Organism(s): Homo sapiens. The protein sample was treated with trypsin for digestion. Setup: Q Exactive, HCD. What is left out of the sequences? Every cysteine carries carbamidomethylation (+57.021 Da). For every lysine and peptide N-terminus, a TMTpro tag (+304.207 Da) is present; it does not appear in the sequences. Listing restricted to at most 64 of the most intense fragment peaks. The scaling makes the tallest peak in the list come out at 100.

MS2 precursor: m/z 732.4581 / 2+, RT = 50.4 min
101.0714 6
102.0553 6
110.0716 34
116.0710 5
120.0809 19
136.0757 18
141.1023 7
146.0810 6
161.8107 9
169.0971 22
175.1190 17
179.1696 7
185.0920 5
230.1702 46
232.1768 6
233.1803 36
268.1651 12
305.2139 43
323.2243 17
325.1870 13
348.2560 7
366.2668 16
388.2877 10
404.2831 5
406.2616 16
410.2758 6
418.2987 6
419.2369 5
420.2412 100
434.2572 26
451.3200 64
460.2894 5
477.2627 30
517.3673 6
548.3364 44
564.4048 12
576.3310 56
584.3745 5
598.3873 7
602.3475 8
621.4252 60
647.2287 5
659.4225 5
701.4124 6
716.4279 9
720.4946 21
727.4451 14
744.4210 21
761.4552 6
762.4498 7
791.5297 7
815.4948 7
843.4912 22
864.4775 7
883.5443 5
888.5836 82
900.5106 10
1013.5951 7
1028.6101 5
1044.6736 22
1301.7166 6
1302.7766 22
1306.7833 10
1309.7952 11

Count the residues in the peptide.
The peptide is 9 residues long.

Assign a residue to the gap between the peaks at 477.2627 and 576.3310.
Spacing 99.0683 -> valine (V), residue mass 99.0684.

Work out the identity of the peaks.
451.3200 y1 | 564.4048 y2 | 621.4252 y3 | 720.4946 y4 | 791.5297 y5 | 888.5836 y6 | 1044.6736 y8 | 420.2412 b1 | 477.2627 b2 | 576.3310 b3 | 744.4210 b5 | 843.4912 b6 | 900.5106 b7 | 1013.5951 b8 | 548.3364 a3 | 716.4279 a5 | 815.4948 a6 | 141.1023 PA-CO internal | 169.0971 PA internal | 268.1651 VPA internal | 325.1870 GVPA internal | 305.2139 whole tag

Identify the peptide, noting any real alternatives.
  N(deam)GVPAVGLK | confident

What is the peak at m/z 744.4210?
m/z: 744.4210 | Ion: b5 | Description: the first 5 residues (NGVPA), charge 1+

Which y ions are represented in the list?
y1, y2, y3, y4, y5, y6 and y8.

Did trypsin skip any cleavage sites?
Zero missed sites.